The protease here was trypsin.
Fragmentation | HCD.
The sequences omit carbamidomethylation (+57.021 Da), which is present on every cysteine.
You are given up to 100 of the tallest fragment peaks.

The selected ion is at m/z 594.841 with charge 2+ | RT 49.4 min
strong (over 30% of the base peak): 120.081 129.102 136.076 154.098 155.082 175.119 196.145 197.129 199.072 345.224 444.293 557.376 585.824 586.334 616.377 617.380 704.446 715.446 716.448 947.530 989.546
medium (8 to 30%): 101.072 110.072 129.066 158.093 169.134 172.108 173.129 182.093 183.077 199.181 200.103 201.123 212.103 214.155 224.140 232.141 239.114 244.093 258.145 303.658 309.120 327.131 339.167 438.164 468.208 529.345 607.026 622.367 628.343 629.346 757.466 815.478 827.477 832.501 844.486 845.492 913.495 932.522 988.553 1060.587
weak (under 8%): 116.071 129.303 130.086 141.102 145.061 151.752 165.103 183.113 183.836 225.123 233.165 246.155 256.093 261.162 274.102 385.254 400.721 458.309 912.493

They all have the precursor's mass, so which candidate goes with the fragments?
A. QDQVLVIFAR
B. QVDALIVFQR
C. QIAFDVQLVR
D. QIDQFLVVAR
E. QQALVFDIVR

Candidate D, QIDQFLVVAR.

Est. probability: 99%
Fragment annotation: a1 at 101.07 | imm(F) at 120.08 | y1-NH3 at 158.09 | y1 at 175.12 | a2 at 214.16 | b2-H2O at 224.14 | b2-NH3 at 225.12 | y2 at 246.16 | b3-H2O at 339.17 | y3 at 345.22 | y4 at 444.29 | b4-NH3 at 468.21 | y5 at 557.38 | y6 at 704.45 | y7-NH3 at 815.48 | y7 at 832.50 | y8 at 947.53